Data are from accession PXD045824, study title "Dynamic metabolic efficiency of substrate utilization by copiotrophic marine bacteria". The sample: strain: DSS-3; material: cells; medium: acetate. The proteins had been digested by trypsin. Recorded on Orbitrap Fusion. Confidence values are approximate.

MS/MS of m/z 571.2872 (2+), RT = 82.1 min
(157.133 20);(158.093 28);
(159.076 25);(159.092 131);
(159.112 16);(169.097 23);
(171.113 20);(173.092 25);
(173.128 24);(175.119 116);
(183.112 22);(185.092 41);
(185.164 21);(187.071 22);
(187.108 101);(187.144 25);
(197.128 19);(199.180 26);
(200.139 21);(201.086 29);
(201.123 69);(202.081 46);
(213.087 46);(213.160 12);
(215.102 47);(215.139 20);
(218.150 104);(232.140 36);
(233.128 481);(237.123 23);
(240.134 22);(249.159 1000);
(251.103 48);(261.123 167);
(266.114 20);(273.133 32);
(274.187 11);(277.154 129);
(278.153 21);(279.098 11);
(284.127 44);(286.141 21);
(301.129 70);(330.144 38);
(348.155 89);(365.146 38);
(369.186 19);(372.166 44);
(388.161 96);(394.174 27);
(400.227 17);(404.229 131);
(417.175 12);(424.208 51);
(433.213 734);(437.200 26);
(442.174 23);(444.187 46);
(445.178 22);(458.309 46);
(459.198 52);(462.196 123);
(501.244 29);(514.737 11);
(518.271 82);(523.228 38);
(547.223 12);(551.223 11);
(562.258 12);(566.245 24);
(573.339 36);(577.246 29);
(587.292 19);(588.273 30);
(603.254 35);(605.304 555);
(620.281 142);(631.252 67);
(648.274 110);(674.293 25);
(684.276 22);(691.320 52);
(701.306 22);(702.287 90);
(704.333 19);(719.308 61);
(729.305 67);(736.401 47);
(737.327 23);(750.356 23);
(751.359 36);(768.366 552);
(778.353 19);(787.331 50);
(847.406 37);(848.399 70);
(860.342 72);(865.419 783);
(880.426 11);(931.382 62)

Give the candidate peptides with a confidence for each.
1. LYPYSNWAK - very high, 99%

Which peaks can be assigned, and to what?
y2 at 218.150, y3 at 404.229, y4 at 518.271, y5 at 605.304, y6 at 768.366, y7 at 865.419, y7(2+) at 433.213, b2 at 277.154, y2-H2O at 200.139, y2-NH3 at 201.123, y4-NH3 at 501.244, y5-H2O at 587.292, y5-NH3 at 588.273, y6-H2O at 750.356, y7-H2O at 847.406, y7-NH3 at 848.399, y7-H2O(2+) at 424.208, a2 at 249.159, internal-SN at 202.081, internal-YP-CO at 233.128, internal-YS at 251.103, internal-YP at 261.123, internal-NW-CO at 273.133, internal-NW at 301.129, internal-PYS-H2O at 330.144, internal-PYS at 348.155, internal-YSN at 365.146, internal-NWA at 372.166, internal-SNW at 388.161, internal-SNWA at 459.198, internal-PYSN at 462.196, internal-YSNW at 551.223, internal-PYSNW at 648.274, imm. W at 159.092

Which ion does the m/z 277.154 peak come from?
The annotation at m/z 277.154 is b2, which stands for the first 2 residues (LY), charge 1+.

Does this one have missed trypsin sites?
Zero.

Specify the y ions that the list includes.
y2, y3, y4, y5, y6 and y7.